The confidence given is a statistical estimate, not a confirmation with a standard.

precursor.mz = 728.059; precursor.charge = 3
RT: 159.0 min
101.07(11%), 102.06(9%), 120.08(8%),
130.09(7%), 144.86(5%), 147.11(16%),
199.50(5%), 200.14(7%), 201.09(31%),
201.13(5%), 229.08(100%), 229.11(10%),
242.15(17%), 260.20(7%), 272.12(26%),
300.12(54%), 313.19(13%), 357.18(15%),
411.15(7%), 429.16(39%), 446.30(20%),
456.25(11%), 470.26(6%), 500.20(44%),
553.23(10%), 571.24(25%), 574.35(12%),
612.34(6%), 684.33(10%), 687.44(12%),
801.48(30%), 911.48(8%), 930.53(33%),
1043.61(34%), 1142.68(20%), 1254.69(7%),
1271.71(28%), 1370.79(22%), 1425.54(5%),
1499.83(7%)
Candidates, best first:
1. [+27.9949]-EAAEAAIQVEVLENLQSVLK - 90%
Molecular formula: C95H160N24O34
Theoretical neutral mass: 2181.1529 Da
Bonds covered: 17 of 19
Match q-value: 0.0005
Organism: Saccharomyces cerevisiae
Precursor neutral mass: 2181.155 Da
Peak annotations: 101.07 is imm. Q | 102.06 is imm. E | 130.09 is y1-NH3 | 147.11 is y1 | 201.09 is a2 | 229.08 is b2 | 242.15 is internal-IQ | 260.20 is y2 | 272.12 is a3 | 300.12 is b3 | 313.19 is internal-AIQ | 357.18 is internal-QVE | 411.15 is b4-H2O | 429.16 is b4 | 446.30 is y4 | 456.25 is internal-QVEV | 470.26 is internal-IQVE | 500.20 is b5 | 553.23 is b6-H2O | 571.24 is b6 | 574.35 is y5 | 684.33 is b7 | 687.44 is y6 | 801.48 is y7 | 930.53 is y8 | 1043.61 is y9 | 1142.68 is y10 | 1254.69 is y11-NH3 | 1271.71 is y11 | 1370.79 is y12

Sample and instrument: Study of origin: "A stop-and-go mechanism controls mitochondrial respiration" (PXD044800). The sample material stems from Saccharomyces cerevisiae. The sample: material: mitochondria. Cleaved with trypsin. Spectrometer: Orbitrap Exploris 480.